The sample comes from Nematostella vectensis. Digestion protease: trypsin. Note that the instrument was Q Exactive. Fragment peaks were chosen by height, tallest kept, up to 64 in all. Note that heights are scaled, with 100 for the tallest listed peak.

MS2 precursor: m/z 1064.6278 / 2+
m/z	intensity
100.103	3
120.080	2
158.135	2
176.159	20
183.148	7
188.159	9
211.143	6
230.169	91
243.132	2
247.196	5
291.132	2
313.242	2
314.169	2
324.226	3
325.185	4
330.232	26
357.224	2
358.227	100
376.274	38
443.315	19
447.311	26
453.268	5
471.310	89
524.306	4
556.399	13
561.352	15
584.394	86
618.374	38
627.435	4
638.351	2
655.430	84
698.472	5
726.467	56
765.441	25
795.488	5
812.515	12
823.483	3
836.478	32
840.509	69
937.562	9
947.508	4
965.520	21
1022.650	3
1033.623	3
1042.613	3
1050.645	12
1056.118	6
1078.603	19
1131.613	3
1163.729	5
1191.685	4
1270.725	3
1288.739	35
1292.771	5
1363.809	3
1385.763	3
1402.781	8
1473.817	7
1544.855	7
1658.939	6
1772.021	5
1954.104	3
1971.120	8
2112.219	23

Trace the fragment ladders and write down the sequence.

Since the precursor at m/z 1064.6278 has charge 2+, its neutral mass is 2127.241 Da.

In the y series, reading runs from the C-terminus and begins at water plus a proton (19.018):
y1 376.274: +357.256 = K(+229.16)
y2 447.311: +71.037 = A
y3 561.352: +114.041 = N
y4 618.374: +57.022 = G
y5 765.441: +147.067 = F
y6 836.478: +71.037 = A
y7 965.520: +129.042 = E
y8 1078.603: +113.083 = L/I
y9 1191.685: +113.082 = L/I
y10 1288.739: +97.054 = P
y11 1402.781: +114.042 = N
y12 1473.817: +71.036 = A
y13 1544.855: +71.038 = A
Remainder from the last y ion to MH+: 583.39 = unidentified residues

The b ions, taken from the N-terminus, build up from a proton (1.007):
b1 358.227: +357.220 = Q with the terminal +229.16
b2 471.310: +113.083 = L/I
b3 584.394: +113.084 = L/I
b4 655.430: +71.036 = A
b5 726.467: +71.037 = A
b6 840.509: +114.042 = N
b7 937.562: +97.053 = P
b8 1050.645: +113.083 = L/I
b9 1163.729: +113.084 = L/I
b10 1292.771: +129.042 = E
b11 1363.809: +71.038 = A

The peptide assignment is [TMT6plex]-QLLAANPILEAFGNAK[TMT6plex], for which the calculated mass is 2127.246 Da. Caveat: nothing in these steps tells L from I.

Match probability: 99%
Peaks accounted for:
120.08 → immonium F
183.15 → int(PI-CO)
211.14 → int(PI)
230.17 → intact tag
243.13 → int(LE)
314.17 → int(LEA)
324.23 → int(PIL)
325.19 → int(NPI)
330.23 → a1
358.23 → b1
376.27 → y1
443.32 → a2
447.31 → y2
453.27 → int(PILE)
471.31 → b2
524.31 → int(PILEA)
556.40 → a3
561.35 → y3
584.39 → b3
618.37 → y4
627.44 → a4
655.43 → b4
698.47 → a5
726.47 → b5
765.44 → y5
812.52 → a6
823.48 → b6-NH3
836.48 → y6
840.51 → b6
937.56 → b7
947.51 → y7-H2O
965.52 → y7
1022.65 → a8
1033.62 → b8-NH3
1050.65 → b8
1056.12 → prec-NH3++
1078.60 → y8
1163.73 → b9
1191.69 → y9
1270.73 → y10-H2O
1288.74 → y10
1292.77 → b10
1363.81 → b11
1385.76 → y11-NH3
1402.78 → y11
1473.82 → y12
1544.86 → y13